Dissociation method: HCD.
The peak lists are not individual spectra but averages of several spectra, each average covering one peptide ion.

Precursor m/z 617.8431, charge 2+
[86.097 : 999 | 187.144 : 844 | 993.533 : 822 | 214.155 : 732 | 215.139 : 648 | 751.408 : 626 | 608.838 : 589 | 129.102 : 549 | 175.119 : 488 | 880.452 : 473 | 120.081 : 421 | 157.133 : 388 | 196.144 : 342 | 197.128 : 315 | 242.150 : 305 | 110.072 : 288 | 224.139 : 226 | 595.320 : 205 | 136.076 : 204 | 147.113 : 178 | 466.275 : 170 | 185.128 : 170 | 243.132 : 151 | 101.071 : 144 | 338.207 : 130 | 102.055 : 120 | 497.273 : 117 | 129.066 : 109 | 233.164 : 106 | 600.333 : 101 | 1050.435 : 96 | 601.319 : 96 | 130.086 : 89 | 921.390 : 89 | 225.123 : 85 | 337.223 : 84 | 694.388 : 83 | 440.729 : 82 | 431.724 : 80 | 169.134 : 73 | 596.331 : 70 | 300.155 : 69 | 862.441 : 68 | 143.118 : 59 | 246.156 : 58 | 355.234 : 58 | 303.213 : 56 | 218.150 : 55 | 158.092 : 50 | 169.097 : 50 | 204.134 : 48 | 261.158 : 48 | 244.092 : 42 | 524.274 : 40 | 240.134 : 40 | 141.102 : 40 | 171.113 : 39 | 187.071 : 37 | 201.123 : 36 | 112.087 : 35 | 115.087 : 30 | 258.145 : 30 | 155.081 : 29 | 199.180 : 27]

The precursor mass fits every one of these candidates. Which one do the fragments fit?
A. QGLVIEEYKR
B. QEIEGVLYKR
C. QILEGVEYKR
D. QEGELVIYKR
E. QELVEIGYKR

Chosen: C (QILEGVEYKR). Matched b and y fragment ions: 4 for A, 3 for B, 12 for C, 3 for D and 3 for E.

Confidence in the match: 99%
Peak labels: y1+ (175.119), y2+ (303.213), y3+ (466.275), y4+ (595.320), y5+ (694.388), y6+ (751.408), y7+ (880.452), y7++ (440.729), y8+ (993.533), y8++ (497.273), b2+ (242.150), b3+ (355.234), y1-NH3+ (158.092), y7-H2O+ (862.441), y7-H2O++ (431.724), b2-H2O+ (224.139), b2-NH3+ (225.123), b3-H2O+ (337.223), b3-NH3+ (338.207), b5-NH3+ (524.274), a1+ (101.071), a2+ (214.155), precursor-H2O++ (608.838), int. EG (187.071), int. LE-CO (215.139), int. LE (243.132), int. LEG (300.155), L/I immonium (86.097), E immonium (102.055), R-NH3 immonium (112.087), Y immonium (136.076), y4+ 13C (596.331)